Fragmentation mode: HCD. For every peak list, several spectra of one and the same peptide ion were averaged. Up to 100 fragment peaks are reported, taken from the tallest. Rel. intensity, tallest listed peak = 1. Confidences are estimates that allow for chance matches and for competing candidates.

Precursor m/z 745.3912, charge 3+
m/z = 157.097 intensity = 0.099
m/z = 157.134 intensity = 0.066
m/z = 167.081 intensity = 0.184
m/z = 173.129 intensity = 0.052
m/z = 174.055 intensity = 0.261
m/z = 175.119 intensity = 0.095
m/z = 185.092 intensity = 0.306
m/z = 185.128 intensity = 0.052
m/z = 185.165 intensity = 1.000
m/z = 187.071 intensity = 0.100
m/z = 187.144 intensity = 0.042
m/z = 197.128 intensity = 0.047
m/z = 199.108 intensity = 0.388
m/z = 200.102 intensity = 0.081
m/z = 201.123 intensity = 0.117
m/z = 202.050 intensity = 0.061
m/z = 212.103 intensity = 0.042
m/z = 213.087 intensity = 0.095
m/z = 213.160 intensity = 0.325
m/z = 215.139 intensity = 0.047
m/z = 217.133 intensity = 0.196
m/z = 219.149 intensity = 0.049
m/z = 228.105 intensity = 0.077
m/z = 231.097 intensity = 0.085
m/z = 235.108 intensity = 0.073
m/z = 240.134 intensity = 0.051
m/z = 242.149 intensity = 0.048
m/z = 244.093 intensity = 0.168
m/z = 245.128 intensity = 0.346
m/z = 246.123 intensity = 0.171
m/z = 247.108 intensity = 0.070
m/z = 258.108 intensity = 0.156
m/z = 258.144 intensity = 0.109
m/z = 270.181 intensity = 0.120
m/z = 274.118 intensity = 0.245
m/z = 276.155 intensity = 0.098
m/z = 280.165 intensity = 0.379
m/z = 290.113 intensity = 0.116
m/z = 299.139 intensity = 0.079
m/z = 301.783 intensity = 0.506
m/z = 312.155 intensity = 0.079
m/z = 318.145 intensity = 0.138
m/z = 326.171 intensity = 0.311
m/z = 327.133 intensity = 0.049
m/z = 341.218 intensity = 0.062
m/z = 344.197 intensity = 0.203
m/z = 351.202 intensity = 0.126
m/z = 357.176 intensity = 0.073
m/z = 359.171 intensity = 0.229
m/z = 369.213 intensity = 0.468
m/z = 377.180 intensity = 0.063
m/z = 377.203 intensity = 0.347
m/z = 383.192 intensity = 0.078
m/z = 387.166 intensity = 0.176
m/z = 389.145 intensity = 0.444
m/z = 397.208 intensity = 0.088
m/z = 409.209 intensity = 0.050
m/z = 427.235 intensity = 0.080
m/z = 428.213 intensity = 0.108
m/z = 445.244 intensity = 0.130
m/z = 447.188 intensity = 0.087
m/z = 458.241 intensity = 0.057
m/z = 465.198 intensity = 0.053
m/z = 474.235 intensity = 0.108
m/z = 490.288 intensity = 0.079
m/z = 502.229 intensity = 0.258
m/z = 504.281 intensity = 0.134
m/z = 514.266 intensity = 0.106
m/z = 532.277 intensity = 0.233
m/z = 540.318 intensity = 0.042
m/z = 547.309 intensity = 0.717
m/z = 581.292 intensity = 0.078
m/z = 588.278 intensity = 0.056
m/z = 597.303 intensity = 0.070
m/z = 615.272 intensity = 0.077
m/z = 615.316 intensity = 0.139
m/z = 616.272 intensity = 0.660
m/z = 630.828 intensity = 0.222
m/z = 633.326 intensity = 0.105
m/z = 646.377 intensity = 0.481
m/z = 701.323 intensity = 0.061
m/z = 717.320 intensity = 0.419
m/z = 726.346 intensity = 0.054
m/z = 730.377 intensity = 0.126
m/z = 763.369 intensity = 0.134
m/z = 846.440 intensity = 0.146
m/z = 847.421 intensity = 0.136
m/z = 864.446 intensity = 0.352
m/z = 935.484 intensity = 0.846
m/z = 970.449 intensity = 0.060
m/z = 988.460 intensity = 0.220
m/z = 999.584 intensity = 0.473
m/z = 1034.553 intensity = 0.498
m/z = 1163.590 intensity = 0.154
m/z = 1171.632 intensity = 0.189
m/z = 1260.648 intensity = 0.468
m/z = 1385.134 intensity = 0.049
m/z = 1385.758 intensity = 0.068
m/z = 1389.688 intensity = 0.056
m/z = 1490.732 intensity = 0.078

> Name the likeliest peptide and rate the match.
1. VIPSIAYTEPEVAW(diox)VGLTEK	almost certain, 99%

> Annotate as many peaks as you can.
- a2, 185.165
- y8, 935.484
- y5, 547.309
- y9, 1034.553
- y6, 646.377
- y11, 1260.648
- PSIA internal, 369.213
- y7, 864.446
- y3, 377.203
- b2, 213.160
- PEV internal, 326.171
- PSIAY internal, 532.277
- y11^2, 630.828
- y10, 1163.590
- y7-H2O, 846.440
- y7-NH3, 847.421
- VGL internal, 270.181
- y2-H2O, 258.144
- PSIAYT internal, 633.326
- y2, 276.155
- PEVA internal, 397.208
- y4, 490.288
- y13, 1490.732
- PEVAW(diox) internal, 615.272
- y12, 1389.688
- AYTE internal, 465.198

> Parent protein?
Dihydrolipoyl dehydrogenase (lpdA, P0A9P0), residues 346 to 365.

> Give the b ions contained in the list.
b2.